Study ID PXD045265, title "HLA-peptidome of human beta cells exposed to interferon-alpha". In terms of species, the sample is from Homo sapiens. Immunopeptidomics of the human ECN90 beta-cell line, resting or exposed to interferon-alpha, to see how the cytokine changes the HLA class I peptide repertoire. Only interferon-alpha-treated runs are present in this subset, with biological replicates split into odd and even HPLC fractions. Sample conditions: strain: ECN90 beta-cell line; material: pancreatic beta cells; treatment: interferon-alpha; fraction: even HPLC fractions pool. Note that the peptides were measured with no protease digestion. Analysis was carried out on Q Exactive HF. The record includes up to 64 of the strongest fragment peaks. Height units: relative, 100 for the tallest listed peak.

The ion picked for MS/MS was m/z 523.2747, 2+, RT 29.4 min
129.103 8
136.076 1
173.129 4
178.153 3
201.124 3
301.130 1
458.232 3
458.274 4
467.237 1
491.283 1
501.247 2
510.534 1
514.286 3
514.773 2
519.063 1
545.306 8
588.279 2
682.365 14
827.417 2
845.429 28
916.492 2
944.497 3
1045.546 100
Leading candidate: TVYHSPVSR, probability 0.99
Elemental formula: C46H72N14O14 | Calculated mass: 1044.5352 Da | Error: -0.4 ppm | Share of listed intensity explained: 86% | Bonds covered: 5 of 8 | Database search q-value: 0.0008 | Neutral mass: 1044.535 Da | Residues the ladder does not order: P6-R9
Peak identities:
mz,ion
1045.546,parent
845.429,y7
682.365,y6
545.306,y5
458.274,y4
173.129,a2
201.124,b2
944.497,y8
501.247,b4
588.279,b5
827.417,y7-H2O
136.076,imm Y